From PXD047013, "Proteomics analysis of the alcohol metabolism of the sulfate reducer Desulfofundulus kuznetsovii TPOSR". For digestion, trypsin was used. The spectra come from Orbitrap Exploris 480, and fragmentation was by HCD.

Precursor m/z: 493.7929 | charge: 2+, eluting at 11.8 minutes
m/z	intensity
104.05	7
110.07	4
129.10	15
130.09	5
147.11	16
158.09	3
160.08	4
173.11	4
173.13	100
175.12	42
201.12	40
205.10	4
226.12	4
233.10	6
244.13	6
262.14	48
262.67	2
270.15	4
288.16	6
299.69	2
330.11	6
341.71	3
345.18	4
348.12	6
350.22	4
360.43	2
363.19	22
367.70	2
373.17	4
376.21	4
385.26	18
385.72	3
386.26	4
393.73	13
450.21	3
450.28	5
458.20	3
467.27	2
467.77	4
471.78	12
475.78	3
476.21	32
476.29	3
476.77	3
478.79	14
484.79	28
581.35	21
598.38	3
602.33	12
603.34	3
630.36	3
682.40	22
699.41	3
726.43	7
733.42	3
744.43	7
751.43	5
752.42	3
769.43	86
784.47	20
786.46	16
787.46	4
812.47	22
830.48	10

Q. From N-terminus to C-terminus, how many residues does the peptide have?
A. Its length is 9 residues.

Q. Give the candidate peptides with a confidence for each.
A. SLSTGRPLR [almost certain]

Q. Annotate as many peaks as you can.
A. y1-NH3 (158.09) | a2 (173.13) | y1 (175.12) | b2 (201.12) | y4-NH3^2 (262.67) | b3-H2O (270.15) | b3 (288.16) | y5^2 (299.69) | y6-NH3^2 (341.71) | y6^2 (350.22) | y3 (385.26) | y7^2 (393.73) | y8^2 (450.28) | precursor-H2O^2 (484.79) | y5-NH3 (581.35) | y5 (598.38) | b6 (602.33) | y6-NH3 (682.40) | y7-NH3 (769.43) | a8 (784.47) | y7 (786.46) | b8 (812.47)

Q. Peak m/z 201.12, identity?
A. At m/z 201.12 the ion is b2, which denotes the first 2 residues (SL), charge 1+.

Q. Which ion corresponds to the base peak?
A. Ion a2 is the peak at m/z 173.13: the first 2 residues (SL), charge 1+, minus CO.

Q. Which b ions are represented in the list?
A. b2, b3, b6 and b8.